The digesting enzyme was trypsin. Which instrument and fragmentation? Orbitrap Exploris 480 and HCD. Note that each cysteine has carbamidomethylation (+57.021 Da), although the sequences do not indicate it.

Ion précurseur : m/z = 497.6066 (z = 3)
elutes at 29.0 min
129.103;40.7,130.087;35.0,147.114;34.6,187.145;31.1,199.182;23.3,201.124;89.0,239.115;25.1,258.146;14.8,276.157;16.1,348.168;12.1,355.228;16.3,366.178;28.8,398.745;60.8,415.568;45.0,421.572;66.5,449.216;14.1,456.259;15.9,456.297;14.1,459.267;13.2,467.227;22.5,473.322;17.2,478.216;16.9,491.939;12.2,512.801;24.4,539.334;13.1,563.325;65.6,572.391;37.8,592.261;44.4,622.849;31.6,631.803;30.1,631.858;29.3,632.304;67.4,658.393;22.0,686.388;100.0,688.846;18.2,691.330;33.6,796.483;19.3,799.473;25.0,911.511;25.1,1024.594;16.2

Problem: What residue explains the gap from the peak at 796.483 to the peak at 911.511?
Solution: It works out to 115.028, which fits aspartate (D) (residue mass 115.027).

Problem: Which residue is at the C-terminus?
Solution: Lysine, symbol K.

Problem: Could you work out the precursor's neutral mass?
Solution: From (m/z − 1.00728) × 3 we get 1489.798 Da.

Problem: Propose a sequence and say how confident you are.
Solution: DLHTLDSHVRGIK
Probability correct: 99%
Competing matches: none

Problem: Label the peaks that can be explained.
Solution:
- y1, 147.114
- y4, 473.322
- y5, 572.391
- y6^2+, 355.228
- y7, 796.483
- y7^2+, 398.745
- y8, 911.511
- y8^2+, 456.259
- y9, 1024.594
- y9^2+, 512.801
- y10^2+, 563.325
- y11^2+, 631.858
- y11^3+, 421.572
- y12^3+, 459.267
- b3, 366.178
- b4, 467.227
- y1-H2O, 129.103
- y1-NH3, 130.087
- y4-NH3, 456.297
- y11-H2O^2+, 622.849
- b4-H2O, 449.216
- a2, 201.124
- parent-NH3^3+, 491.939
- internal HT, 239.115